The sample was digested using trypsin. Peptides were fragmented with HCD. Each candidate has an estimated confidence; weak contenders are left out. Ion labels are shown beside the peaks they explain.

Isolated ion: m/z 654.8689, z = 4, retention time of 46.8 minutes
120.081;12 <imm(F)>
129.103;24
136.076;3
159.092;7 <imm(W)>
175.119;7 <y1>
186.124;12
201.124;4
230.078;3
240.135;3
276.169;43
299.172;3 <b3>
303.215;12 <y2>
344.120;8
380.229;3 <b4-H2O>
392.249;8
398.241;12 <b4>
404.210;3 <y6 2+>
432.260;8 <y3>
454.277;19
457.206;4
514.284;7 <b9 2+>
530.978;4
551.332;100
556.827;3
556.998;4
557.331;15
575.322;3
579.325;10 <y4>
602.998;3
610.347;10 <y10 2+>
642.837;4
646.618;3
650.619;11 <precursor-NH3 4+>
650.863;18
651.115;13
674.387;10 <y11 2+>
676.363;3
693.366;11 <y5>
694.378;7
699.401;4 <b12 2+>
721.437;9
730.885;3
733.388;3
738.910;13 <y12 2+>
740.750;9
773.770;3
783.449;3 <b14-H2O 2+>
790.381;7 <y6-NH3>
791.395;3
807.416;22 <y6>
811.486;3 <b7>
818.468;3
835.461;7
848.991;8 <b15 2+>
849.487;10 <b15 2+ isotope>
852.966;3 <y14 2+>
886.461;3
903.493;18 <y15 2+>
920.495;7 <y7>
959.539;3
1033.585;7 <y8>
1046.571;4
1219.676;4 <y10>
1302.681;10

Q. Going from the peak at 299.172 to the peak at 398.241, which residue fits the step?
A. It works out to 99.069, which fits valine (V) (residue mass 99.068).

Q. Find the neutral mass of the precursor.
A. Take the m/z, subtract 1.00728, multiply what remains by 4, and you get 2615.446 Da.

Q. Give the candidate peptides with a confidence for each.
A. [Acetyl]-AGKVKWVTDIEKSVLINNFEKR, 99%

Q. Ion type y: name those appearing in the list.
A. y1, y2, y3, y4, y5, y6, y7, y8, y10, y11, y12, y14 and y15.